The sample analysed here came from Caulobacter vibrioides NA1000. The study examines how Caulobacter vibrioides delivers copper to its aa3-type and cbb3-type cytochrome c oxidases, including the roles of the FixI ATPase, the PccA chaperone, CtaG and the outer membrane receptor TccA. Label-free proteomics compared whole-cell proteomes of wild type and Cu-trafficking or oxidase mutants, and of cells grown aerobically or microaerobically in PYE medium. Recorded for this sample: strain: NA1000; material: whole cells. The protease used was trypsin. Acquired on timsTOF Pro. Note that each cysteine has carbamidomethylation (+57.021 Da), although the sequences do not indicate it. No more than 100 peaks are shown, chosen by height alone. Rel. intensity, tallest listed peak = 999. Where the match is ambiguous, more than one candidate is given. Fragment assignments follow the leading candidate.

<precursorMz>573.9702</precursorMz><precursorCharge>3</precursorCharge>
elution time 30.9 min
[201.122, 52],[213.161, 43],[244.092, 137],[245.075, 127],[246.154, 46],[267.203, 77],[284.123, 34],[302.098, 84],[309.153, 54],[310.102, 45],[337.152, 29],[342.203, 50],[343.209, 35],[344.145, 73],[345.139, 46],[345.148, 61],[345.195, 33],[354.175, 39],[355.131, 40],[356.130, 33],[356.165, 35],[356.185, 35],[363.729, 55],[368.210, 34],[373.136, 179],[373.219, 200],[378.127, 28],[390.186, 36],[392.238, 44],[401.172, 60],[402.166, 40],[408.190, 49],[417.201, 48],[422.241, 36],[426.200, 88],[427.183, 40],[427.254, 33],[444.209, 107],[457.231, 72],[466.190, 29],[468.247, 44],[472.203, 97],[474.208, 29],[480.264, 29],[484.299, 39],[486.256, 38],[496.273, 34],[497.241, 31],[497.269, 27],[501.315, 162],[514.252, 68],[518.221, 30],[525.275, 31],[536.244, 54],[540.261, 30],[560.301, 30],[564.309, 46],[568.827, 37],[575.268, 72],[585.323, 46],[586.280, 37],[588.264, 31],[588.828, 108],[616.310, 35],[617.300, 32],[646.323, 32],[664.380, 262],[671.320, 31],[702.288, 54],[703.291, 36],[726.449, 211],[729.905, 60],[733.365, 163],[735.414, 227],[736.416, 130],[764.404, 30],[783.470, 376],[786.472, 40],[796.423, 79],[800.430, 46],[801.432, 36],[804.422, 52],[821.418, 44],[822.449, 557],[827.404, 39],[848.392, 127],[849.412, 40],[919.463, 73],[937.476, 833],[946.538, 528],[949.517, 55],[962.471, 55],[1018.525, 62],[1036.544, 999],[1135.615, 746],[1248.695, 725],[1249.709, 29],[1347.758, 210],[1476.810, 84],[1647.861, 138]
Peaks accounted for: 373.22 is y3, 501.32 is y4, 664.38 is y5, 735.41 is y6, 368.21 is y6^2+, 822.45 is y7, 937.48 is y8, 1036.54 is y9, 1135.62 is y10, 1248.70 is y11, 1347.76 is y12, 1476.81 is y13, 796.42 is y14^2+, 244.09 is b3, 373.14 is b4, 472.20 is b5, 919.46 is y8-H2O, 1018.53 is y9-H2O, 729.91 is y13-H2O^2+, 345.14 is a4, 444.21 is a5, 213.16 is internal-VL, 245.08 is internal-DE, 302.10 is internal-GDE, 342.20 is internal-EVL, 344.15 is internal-DEV, 427.25 is internal-LVVD, 457.23 is internal-DEVL, 736.42 is y6 isotope, 1249.71 is y11 isotope
Ranking:
1) AGDEVLVVDSAYKPTR (prob. 0.99)
Modifications: none; Calculated monoisotopic mass: 1718.8839 Da; Matched intensity: 60%; Cleavages seen: 12 of 15; From protein: Cystathionine beta-lyase (CCNA_01491, A0A0H3C825); Measured neutral mass: 1718.889 Da